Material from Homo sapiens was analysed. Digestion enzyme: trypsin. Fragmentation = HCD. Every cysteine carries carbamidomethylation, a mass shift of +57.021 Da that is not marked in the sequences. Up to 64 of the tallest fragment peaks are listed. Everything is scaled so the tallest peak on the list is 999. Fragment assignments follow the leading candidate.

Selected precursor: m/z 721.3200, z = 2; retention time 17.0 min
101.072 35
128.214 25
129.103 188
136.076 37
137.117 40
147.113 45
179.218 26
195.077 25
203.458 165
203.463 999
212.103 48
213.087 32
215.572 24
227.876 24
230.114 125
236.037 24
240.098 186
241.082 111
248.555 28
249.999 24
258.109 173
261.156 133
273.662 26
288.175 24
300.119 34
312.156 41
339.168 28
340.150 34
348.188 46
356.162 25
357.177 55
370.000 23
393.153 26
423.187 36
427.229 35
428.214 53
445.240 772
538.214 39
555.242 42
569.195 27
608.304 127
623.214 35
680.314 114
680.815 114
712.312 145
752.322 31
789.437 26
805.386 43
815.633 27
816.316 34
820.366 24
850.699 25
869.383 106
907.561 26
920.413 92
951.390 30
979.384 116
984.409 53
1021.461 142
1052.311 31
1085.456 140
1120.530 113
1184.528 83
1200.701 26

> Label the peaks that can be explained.
445.240 (y4), 129.103 (y1-H2O), 240.098 (b2-H2O), 258.109 (b2), 712.312 (precursor-H2O 2+), 1021.461 (y9-CH4SO), 1085.456 (y9), 261.156 (y2), 608.304 (y5), 230.114 (a2), 979.384 (b8-H2O), 1120.530 (y10-CH4SO), 241.082 (b2-NH3), 869.383 (y7), 920.413 (y8-CH4SO), 1184.528 (y10), 357.177 (b3), 428.214 (y4-NH3), 984.409 (y8), 348.188 (y3), 147.113 (y1), 805.386 (y7-CH4SO), 555.242 (b5-H2O), 136.076 (imm(Y)), 427.229 (y4-H2O), 101.072 (a1), 340.150 (b3-NH3), 816.316 (b7-H2O), 339.168 (b3-H2O)

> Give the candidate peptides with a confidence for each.
1. QEVTDM(+15.99)NYPSNK: 99%

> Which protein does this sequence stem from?
NAD-dependent protein deacetylase sirtuin-1 (SIRT1, Q96EB6), residues 735 to 746.

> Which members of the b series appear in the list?
b2 and b3.

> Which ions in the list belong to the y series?
y1, y2, y3, y4, y5, y7, y8, y9 and y10.